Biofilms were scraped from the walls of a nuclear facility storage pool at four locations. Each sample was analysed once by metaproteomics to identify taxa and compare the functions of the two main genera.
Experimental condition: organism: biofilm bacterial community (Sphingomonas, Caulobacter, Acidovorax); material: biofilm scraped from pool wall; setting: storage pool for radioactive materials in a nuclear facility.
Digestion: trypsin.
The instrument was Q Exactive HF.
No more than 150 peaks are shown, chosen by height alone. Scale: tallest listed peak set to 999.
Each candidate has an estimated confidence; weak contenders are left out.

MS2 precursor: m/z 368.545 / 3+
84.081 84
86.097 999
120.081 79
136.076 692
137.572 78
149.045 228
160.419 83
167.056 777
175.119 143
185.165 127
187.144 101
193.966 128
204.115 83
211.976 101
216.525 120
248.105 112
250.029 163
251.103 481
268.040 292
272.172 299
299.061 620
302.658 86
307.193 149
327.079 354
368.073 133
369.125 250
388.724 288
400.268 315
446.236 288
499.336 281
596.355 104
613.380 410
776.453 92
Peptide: VLDYNVKPR (confidence 0.99)
PTMs: none; Elemental formula: C50H82N14O14; Backbone bonds with an ion: 7 of 8; Measured neutral mass: 1102.613 Da
Fragment matches: [(175.119, "y1 +R"), (272.172, "y2 +P"), (400.268, "y3 +K"), (499.336, "y4 +V"), (613.380, "y5 +N"), (307.193, "y5++"), (388.724, "y6++ +Y"), (446.236, "y7++ +D"), (596.355, "y5-NH3"), (185.165, "a2"), (84.081, "imm K-NH3"), (86.097, "imm L/I"), (136.076, "imm Y")]